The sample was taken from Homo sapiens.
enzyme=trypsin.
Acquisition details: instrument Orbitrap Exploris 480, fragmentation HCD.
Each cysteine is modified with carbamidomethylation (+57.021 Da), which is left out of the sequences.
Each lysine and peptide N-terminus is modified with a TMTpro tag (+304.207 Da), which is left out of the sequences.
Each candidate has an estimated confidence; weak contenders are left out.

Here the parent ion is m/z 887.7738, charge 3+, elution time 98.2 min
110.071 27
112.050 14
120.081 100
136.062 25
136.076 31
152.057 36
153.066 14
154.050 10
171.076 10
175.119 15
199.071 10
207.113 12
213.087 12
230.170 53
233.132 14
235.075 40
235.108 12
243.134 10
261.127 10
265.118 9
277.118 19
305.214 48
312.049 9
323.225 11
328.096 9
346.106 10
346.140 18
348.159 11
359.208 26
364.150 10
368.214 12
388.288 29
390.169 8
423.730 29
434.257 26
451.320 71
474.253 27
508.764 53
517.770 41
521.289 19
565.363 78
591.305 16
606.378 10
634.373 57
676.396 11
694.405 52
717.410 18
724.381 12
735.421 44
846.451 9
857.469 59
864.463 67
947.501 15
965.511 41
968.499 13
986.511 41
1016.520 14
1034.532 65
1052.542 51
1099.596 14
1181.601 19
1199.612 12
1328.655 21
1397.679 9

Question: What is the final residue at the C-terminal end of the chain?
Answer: K, that is, lysine.

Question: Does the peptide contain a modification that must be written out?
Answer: Affirmative: oxidation on M11.

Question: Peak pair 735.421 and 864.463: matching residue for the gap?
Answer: Spacing 129.042 -> glutamate (E), residue mass 129.043.

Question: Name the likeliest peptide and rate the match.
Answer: ESLTETSFESM(ox)IEYENK, 99%

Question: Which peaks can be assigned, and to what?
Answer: 120.081 imm F; 136.076 imm Y; 207.113 internal-SF-CO; 233.132 internal-M(ox)I-CO; 235.075 internal-SM(ox); 235.108 internal-SF; 243.134 internal-IE; 261.127 internal-M(ox)I; 277.118 internal-FE; 305.214 tag ion; 346.140 internal-SFE-H2O; 348.159 internal-SM(ox)I; 364.150 internal-SFE; 390.169 internal-M(ox)IE; 434.257 b1; 451.320 y1; 521.289 b2; 565.363 y2; 606.378 a3; 634.373 b3; 676.396 y3-H2O; 694.405 y3; 717.410 b4-H2O; 735.421 b4; 846.451 b5-H2O; 857.469 y4; 864.463 b5; 947.501 b6-H2O; 965.511 b6; 968.499 y5-H2O; 986.511 y5; 1034.532 b7-H2O; 1052.542 b7; 1099.596 y6; 1181.601 b8-H2O; 1199.612 b8; 1328.655 b9; 1397.679 b10-H2O

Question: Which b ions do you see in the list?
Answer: b1, b2, b3, b4, b5, b6, b7, b8 and b9.

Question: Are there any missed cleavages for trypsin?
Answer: None present.